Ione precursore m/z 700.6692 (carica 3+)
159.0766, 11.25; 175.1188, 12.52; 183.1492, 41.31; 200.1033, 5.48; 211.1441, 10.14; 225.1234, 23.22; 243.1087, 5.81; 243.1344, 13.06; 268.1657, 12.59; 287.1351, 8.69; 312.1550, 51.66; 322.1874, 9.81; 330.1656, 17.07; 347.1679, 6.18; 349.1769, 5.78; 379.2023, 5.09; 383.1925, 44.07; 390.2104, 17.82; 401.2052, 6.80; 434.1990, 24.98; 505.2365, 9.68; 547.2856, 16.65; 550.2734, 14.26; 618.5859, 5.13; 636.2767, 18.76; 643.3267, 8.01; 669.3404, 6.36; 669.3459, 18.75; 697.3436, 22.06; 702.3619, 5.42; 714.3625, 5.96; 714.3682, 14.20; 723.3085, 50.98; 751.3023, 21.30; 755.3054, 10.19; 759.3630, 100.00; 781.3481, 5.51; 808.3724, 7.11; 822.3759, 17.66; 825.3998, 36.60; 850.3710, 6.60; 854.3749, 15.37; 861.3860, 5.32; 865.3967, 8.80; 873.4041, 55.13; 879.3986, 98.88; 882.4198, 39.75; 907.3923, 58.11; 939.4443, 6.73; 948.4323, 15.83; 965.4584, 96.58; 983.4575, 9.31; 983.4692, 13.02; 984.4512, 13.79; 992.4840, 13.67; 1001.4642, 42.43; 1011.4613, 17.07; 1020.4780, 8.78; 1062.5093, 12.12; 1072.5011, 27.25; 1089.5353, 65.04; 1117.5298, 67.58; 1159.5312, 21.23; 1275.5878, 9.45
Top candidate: AIHGGNFQGTPIGVS[Formyl]MDNTR 0.50; AIHGGNFQGT[Formyl]PIGVSMDNTR 0.20; anything else 0.30
Same sequence; the site is what is uncertain.
Observed mass: 2098.986 Da
Assigned peaks, assuming the first: 965.4584 b10-H2O | 1117.5298 y10 | 907.3923 y8 | 882.4198 b9 | 825.3998 b8 | 697.3436 b7 | 751.3023 y6 | 636.2767 y5 | 669.3459 a7 | 390.2104 y3 | 550.2734 b6 | 983.4692 b10 | 268.1657 internal PIG | 175.1188 y1 | 1062.5093 b11-H2O | 322.1874 b3 | 505.2365 y4 | 1275.5878 y12 | 865.3967 b9-NH3 | 1020.4780 y9 | 287.1351 internal QGT | 808.3724 b8-NH3 | 850.3710 y7 | 349.1769 b7^2

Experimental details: Origin (species): Arabidopsis thaliana. Roots labeled with 150 µM biotin for 1 h; streptavidin bead enrichment of biotinylated proteins, SDS-PAGE in-gel trypsin digest, C18 StageTip cleanup; nanoLC-MS/MS on Q Exactive HF, DDA top10 HCD. Cleaved with trypsin. Instrument: Q Exactive HF. Fragment m/z values are singly charged equivalents where a charge could be assigned, and as recorded otherwise.